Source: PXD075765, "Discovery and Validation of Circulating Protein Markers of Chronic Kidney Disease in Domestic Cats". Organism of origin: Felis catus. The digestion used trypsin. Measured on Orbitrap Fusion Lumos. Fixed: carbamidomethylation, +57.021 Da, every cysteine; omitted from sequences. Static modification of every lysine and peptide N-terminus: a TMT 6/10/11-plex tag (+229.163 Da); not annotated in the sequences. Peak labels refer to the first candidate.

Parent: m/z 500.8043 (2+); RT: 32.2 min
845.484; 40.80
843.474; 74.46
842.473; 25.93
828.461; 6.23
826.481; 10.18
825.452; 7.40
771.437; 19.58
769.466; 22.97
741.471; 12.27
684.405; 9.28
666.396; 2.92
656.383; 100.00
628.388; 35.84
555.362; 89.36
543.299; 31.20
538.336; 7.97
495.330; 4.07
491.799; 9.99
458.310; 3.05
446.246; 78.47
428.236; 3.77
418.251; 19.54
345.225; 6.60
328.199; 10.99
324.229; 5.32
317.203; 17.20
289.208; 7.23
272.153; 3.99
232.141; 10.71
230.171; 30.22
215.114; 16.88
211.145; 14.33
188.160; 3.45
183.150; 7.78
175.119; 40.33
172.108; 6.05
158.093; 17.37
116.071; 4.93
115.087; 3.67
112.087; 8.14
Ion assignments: y1 at 175.119; y2 at 232.141; y3 at 345.225; y4 at 458.310; y5 at 555.362; y6 at 684.405; b1 at 317.203; b2 at 446.246; b3 at 543.299; b4 at 656.383; b5 at 769.466; b6 at 826.481; y1-17 at 158.093; y2-17 at 215.114; y3-17 at 328.199; y5-17 at 538.336; y6-18 at 666.396; b2-18 at 428.236; a1 at 289.208; a2 at 418.251; a4 at 628.388; a5 at 741.471; parent-18^2 at 491.799; internal-PL-28 at 183.150; internal-PL at 211.145; internal-PLI at 324.229; imm. R-17 at 112.087; tag ion at 230.171
Potential peptides:
* SEPLIGR | very strong
Mods: only the fixed ones
Elemental formula: C41[13C]4H78N11[15N]O13
Theoretical neutral mass: 999.5916 Da
Share of listed intensity explained: 76%
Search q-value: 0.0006
From protein: Fibronectin (FN1, A0ABI7ZUC0)
Protein's organism: Felis catus
Observed mass: 999.594 Da